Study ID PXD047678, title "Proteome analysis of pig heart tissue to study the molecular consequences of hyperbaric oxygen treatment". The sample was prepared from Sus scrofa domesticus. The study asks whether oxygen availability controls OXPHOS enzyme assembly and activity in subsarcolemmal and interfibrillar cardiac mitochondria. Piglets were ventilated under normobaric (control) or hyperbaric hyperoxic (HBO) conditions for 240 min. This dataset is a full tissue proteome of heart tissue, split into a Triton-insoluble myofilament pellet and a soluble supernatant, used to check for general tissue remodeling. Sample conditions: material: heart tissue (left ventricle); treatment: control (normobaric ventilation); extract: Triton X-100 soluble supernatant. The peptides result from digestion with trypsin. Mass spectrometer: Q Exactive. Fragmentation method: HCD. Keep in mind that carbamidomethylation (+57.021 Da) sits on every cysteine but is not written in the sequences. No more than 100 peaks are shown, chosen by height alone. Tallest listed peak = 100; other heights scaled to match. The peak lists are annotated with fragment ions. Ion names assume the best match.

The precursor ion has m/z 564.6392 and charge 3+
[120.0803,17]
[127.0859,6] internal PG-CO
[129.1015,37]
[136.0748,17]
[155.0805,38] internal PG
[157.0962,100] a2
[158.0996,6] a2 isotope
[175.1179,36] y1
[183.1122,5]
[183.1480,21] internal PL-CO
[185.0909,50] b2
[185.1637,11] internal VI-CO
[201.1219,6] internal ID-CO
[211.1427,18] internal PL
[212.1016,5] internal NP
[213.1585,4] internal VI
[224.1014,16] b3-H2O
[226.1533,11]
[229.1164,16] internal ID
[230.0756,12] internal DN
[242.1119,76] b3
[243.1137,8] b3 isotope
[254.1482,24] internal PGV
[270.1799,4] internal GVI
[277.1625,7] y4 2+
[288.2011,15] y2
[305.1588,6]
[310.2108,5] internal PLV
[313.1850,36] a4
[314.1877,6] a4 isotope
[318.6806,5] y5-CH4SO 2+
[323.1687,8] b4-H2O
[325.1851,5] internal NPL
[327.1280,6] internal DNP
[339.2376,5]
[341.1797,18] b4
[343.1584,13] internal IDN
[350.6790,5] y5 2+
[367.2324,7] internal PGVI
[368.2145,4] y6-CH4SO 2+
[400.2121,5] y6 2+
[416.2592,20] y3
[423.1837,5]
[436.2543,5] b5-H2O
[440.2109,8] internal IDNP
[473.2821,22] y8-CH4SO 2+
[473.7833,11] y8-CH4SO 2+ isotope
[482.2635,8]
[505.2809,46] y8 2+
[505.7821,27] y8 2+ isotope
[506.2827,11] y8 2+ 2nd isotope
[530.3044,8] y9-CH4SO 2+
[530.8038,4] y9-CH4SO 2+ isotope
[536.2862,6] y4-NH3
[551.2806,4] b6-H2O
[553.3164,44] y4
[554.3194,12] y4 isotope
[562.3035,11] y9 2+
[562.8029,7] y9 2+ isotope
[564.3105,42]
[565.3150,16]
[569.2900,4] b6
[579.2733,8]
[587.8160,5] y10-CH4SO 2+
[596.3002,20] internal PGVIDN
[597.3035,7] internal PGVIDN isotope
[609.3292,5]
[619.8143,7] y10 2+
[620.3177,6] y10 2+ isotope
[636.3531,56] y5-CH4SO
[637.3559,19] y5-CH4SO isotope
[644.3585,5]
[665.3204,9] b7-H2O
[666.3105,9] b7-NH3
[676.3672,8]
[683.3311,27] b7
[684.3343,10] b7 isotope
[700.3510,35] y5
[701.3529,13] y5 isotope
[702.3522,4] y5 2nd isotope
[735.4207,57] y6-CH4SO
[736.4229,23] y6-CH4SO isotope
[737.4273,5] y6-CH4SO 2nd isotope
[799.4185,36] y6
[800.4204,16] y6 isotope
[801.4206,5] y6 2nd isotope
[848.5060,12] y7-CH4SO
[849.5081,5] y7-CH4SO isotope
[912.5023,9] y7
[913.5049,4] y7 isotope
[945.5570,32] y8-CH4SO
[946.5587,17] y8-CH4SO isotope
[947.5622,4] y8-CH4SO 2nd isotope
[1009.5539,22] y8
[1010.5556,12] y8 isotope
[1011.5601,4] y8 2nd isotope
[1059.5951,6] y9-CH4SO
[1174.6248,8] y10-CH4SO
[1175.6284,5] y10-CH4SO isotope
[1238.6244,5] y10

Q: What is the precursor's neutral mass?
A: 1690.896 Da, where the mass equals 3 times (m/z − 1.00728).

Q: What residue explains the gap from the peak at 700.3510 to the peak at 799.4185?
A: The residue mass of valine (V) is 99.0684, which matches the gap of 99.0675.

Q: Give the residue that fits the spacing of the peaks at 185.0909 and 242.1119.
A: Between the peaks lies a gap of 57.0210, matching glycine (G), for which the residue mass is 57.0215.

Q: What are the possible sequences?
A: SPGVIDNPLVM(ox)HQLR, probability 90%

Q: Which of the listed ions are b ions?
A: b2, b3, b4, b6 and b7.

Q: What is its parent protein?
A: Myosin-7 (MYH7, P79293), residues 680 to 694 (not unique: other genes encoding it, 15).

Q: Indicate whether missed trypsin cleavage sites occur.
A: No missed cleavages.

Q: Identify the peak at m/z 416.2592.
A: The m/z 416.2592 peak is y3, meaning the last 3 residues (QLR), charge 1+.